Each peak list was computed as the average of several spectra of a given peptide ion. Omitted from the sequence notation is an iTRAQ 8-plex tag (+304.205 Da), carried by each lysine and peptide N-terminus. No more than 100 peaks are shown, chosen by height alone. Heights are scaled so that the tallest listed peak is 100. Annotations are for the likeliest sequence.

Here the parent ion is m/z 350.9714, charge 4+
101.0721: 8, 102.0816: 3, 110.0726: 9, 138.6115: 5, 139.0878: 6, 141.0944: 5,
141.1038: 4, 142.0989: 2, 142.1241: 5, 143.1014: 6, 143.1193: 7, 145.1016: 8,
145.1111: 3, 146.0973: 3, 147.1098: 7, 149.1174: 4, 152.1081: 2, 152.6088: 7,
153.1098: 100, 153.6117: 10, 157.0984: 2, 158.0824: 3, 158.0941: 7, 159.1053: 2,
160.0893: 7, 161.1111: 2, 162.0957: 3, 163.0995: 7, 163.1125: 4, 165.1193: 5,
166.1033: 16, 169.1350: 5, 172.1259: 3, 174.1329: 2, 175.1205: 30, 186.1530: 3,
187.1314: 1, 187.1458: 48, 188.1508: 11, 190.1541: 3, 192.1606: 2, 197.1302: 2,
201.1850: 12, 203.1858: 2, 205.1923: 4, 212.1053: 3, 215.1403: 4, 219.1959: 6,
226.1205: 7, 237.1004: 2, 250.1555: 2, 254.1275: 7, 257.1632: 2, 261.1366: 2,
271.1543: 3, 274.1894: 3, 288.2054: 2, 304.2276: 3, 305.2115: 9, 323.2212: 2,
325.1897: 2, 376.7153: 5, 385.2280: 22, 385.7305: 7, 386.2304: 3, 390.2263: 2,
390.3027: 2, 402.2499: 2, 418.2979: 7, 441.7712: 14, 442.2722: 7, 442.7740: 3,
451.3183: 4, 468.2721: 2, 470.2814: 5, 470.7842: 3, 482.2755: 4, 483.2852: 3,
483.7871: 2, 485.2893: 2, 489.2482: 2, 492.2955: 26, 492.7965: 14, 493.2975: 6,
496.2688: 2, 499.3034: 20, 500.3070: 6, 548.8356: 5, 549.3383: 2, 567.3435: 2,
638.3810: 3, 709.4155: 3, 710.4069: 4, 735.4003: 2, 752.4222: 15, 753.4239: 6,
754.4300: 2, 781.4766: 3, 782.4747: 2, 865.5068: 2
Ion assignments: 175.1205 (y1), 274.1894 (y2), 402.2499 (y3), 499.3034 (y4), 250.1555 (y4²⁺), 385.2280 (y6²⁺), 441.7712 (y7²⁺), 492.2955 (y8²⁺), 418.2979 (b1), 158.0941 (y1-NH3), 257.1632 (y2-NH3), 482.2755 (y4-NH3), 638.3810 (y5-NH3), 752.4222 (y6-NH3), 376.7153 (y6-NH3²⁺), 865.5068 (y7-NH3), 483.2852 (y8-H2O²⁺), 390.3027 (a1), 325.1897 (internal-PQV), 485.2893 (internal-TINR), 496.2688 (internal-NRPQ), 101.0721 (immonium Q), 305.2115 (cleaved tag), 385.7305 (y6²⁺ iso1), 386.2304 (y6²⁺ iso2), 442.2722 (y7²⁺ iso1), 442.7740 (y7²⁺ iso2), 483.7871 (y8-H2O²⁺ iso1), 492.7965 (y8²⁺ iso1), 493.2975 (y8²⁺ iso2), 500.3070 (y4 iso1), 753.4239 (y6-NH3 iso1), 754.4300 (y6-NH3 iso2)
Top candidate: ITINRPQVR [very strong]
Modified residues: only the fixed ones
Elemental formula: C54[13C]7H109N20[15N]O16
Matched intensity: 37%
Taxon: Escherichia coli
Order not fixed by the main ion series: N4-R5

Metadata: The sample analysed here came from Escherichia coli. Fragmentation method: HCD.